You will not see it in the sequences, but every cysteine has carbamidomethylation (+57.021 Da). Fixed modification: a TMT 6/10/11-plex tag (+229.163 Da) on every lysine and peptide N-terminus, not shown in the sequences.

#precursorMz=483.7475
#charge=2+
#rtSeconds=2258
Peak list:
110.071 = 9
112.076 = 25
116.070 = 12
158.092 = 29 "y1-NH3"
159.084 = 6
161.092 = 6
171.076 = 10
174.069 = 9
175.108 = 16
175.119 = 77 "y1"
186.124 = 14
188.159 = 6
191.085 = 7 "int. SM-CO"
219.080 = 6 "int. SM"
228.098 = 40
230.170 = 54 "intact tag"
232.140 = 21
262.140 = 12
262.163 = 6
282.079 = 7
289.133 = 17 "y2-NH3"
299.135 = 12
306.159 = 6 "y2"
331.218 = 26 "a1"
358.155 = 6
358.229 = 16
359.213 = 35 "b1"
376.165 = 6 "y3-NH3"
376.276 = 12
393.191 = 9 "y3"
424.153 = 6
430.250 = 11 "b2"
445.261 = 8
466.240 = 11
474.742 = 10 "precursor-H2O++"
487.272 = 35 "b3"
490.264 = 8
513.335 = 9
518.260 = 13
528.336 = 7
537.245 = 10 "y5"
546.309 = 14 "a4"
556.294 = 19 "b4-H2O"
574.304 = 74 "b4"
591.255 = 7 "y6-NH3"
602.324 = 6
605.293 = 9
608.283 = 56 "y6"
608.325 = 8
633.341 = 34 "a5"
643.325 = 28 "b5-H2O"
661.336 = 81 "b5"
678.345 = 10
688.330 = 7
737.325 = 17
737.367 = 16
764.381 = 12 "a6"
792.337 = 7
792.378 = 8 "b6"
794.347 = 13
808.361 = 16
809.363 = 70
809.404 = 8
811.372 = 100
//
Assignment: EAGSSMR, 99%
Monoisotopic mass: 965.4803 Da
Bonds covered: 6 of 6
Protein match: RRP15-like protein (RRP15, Q9Y3B9)
Residues: 190-196
Species: Homo sapiens
Order not shown by the fragments: none

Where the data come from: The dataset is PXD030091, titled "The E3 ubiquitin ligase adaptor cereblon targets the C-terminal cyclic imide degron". Species listed for the study: Homo sapiens and Bos taurus. The proteins were cleaved with trypsin. Fragmentation was carried out by HCD, with Orbitrap Fusion Lumos as the instrument.